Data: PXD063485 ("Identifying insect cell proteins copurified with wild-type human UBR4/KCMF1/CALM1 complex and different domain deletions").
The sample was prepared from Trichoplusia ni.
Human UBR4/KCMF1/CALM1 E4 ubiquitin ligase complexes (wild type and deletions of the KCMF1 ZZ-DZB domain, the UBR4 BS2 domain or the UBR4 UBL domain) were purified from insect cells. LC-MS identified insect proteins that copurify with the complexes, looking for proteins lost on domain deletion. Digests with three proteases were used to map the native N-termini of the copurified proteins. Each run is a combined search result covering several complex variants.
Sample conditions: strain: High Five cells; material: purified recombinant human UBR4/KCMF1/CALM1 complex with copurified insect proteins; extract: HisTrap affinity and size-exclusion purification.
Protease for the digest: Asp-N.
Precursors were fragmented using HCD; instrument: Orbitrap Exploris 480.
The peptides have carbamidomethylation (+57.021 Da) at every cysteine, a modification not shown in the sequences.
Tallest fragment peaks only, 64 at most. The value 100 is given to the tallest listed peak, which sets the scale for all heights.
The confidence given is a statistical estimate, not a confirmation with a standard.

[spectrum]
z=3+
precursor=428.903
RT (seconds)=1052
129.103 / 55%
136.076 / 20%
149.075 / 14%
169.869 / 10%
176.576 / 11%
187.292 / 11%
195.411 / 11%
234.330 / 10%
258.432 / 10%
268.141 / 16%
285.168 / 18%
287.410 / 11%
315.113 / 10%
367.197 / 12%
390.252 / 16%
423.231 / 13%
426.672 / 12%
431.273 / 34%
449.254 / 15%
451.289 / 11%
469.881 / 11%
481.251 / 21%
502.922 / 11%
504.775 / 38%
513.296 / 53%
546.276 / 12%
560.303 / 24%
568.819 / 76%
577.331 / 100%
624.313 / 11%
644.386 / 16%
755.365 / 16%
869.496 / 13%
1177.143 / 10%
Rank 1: MQRPQNVQRK (99%)
Modified residues: none
Calculated mass: 1283.6881 Da
Intensity explained: 54%
Backbone bonds with an ion: 6 of 9
Source protein: 40S ribosomal protein S26 (LOC113503792, A0A7E5WLS0)
Residues: 141-150
Measured neutral mass: 1283.687 Da
Cleavage: one end was not made by the enzyme
What each peak is:
ion	m/z
y(1)-H2O+	129.103
QR internal	285.168
p-NH3+++	423.231
y(3)+	431.273
y(8)++	513.296
y(9)-NH3++	568.819
y(9)++	577.331
y(5)+	644.386
b(6)+	755.365
y(7)+	869.496